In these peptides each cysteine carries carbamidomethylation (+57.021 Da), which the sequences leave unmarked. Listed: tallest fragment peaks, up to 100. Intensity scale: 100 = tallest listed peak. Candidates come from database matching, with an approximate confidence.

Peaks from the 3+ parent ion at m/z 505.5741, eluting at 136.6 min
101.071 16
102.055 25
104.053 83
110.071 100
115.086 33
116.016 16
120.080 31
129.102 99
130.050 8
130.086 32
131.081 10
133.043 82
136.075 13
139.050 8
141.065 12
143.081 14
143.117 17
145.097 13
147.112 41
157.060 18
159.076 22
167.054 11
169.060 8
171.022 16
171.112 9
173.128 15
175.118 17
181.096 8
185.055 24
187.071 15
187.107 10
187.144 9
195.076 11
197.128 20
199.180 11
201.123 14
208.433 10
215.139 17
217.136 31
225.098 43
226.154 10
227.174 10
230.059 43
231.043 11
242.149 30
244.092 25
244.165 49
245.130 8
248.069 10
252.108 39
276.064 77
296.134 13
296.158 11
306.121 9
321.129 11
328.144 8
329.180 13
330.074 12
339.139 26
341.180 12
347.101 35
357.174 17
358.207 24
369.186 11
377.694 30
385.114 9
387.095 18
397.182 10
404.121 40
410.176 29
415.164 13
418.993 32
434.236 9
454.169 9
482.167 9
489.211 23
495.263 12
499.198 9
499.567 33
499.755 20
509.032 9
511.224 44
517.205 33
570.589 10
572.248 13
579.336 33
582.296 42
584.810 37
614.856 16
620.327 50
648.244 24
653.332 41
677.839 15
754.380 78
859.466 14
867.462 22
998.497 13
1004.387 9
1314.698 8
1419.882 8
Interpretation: CDAGLMITASHNPK, 99%
Chemical formula: C62H103N19O21S2
Calculated monoisotopic mass: 1513.7017 Da
Precursor error: -0.8 ppm
Stretches of unproven order: none
Peak annotations:
  110.071 imm. H
  129.102 y1-H2O
  104.053 imm. M
  133.043 a1
  754.380 y7
  276.064 b2
  620.327 y12(2+)
  244.165 y2
  225.098 int. SH
  582.296 y5
  653.332 y6
  147.112 y1
  404.121 b4
  252.108 int. HN
  584.810 y11(2+)
  347.101 b3
  517.205 b5
  499.567 precursor-H2O(3+)
  130.086 y1-NH3
  217.136 int. LM-CO
  377.694 y7(2+)
  242.149 int. AGL
  410.176 int. ASHN
  339.139 int. SHN
  244.092 int. DAG
  648.244 b6
  358.207 y3
  489.211 a5
  159.076 int. AS
  867.462 y8
  499.755 y9(2+)
  197.128 int. IT-H2O
  143.117 int. GL-CO
  215.139 int. IT
  357.174 int. DAGL
  677.839 y13(2+)
  187.071 int. DA
  296.134 int. ASH
  998.497 y9
  341.180 y3-NH3
  141.065 int. AS-H2O
  495.263 y4
  321.129 int. SHN-H2O
  226.154 y2-H2O
  248.069 a2
  131.081 int. AS-CO
  397.182 int. TASH
  499.198 b5-H2O
  434.236 y8(2+)
  171.112 int. GL
  187.144 int. IT-CO
  245.130 int. LM

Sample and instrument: The biological source of the sample is Brugia malayi. Sample conditions: material: whole worms; time: adult male; treatment: PNGase F deglycosylation in 18O water; extract: total tryptic peptides (no enrichment). The protease here was trypsin. MS used: Q Exactive.